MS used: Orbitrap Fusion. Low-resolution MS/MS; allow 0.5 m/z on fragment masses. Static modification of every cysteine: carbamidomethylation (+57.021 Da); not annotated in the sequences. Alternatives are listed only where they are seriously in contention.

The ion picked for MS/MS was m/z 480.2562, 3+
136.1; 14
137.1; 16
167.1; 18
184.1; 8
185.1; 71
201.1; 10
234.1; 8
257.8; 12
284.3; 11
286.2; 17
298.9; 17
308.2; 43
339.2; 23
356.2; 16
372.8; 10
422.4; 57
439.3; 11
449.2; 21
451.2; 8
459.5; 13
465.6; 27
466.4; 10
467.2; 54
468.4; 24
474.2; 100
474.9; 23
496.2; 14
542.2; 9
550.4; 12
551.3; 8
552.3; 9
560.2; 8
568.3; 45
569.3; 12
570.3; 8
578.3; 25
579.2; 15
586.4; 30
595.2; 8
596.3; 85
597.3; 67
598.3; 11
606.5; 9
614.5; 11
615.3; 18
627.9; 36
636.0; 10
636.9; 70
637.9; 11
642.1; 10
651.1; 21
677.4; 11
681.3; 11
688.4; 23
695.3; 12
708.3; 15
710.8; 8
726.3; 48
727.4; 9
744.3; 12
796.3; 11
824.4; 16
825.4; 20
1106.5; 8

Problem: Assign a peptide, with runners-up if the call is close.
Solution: R(+10.01)TAQEVETYR(+10.01)R(+10.01)
Est. probability: 99%

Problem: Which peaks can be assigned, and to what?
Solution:
precursor-18^3+	474.2
b5	596.3
y1	185.1
y10^2+	636.9
y6^2+	422.4
b4	467.2
y4^2+	308.2
b10^2+	627.9
y9^2+	586.4
b3	339.2
b4-18	449.2
y6-18	825.4
y4	615.3
y1-18	167.1
b5^2+	298.9
b7	824.4
y3-18	496.2
imm. Y	136.1
b6	695.3
y5	744.3
y3^2+	257.8
b6-18	677.4
a4	439.3
y5^2+	372.8
b4^2+	234.1

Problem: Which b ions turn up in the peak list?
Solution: b3, b4, b5, b6, b7 and b10.

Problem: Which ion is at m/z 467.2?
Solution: The ion b4 gives the peak at m/z 467.2; it corresponds to the first 4 residues (RTAQ), charge 1+.